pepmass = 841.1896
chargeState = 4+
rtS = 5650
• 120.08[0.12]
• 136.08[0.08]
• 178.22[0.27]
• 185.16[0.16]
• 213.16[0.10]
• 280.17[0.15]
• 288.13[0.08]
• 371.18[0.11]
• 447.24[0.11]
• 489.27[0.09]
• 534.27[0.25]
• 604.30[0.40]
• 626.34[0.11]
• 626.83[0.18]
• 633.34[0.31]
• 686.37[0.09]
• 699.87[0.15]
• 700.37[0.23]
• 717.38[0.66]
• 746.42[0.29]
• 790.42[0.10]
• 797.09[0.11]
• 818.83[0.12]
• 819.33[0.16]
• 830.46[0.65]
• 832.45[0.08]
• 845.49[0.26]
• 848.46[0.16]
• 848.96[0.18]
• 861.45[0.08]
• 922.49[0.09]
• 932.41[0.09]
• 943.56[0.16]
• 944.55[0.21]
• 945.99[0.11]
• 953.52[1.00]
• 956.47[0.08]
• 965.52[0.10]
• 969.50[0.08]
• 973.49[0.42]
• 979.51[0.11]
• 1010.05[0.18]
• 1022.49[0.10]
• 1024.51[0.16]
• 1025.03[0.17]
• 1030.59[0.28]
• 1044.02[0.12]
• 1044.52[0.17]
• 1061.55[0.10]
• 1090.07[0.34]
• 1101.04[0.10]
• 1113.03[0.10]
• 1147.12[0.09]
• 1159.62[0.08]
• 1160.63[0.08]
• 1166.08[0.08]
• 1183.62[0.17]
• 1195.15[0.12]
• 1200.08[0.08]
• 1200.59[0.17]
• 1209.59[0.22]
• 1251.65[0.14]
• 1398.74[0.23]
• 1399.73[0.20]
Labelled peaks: 447.24 [y4], 534.27 [y5 +S], 633.34 [y6 +V], 746.42 [y7 +I], 845.49 [y8 +V], 944.55 [y9 +V], 953.52 [y18^2], 1010.05 [y19^2 +L], 1090.07 [y20^2 +C[Carbamidomethyl]], 1195.15 [y22^2 +PI], 797.09 [y22^3], 973.49 [b9], 1183.62 [b11 +PI], 1209.59 [b22^2], 832.45 [y16-17^2], 1251.65 [y23-18^2], 956.47 [b9-17], 1200.59 [b22-18^2], 371.18 [internal PIC[Carbamidomethyl]], 120.08 [imm. F]
Putative peptide: GPVLNDFVMPIC[Carbamidomethyl]LPQRPPEEGAVVIVSGWGK, fairly confident, 90%
Formula: C153H241N39O42S2
Theoretical neutral mass: 3360.7363 Da
Mass error: -2.1 ppm
Intensity explained: 40%
Bond coverage: 10 of 30
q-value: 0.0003
Precursor neutral mass: 3360.729 Da
Stretches of unproven order: G1-M9, P10-I11, P14-A22, G28-K31
Probable second peptide in the scan: LKDVDKEFYLFPTVFDENESLLLDDNIK (4+), giving 489.27 [y4], 604.30 [y5], 717.38 [y6], 830.46 [y7], 943.56 [y8], 1030.59 [y9], 1159.62 [y10], 1398.74 [b11]

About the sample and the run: Digestion protease: trypsin. Spectra were acquired by HCD fragmentation; the instrument was Orbitrap Fusion Lumos.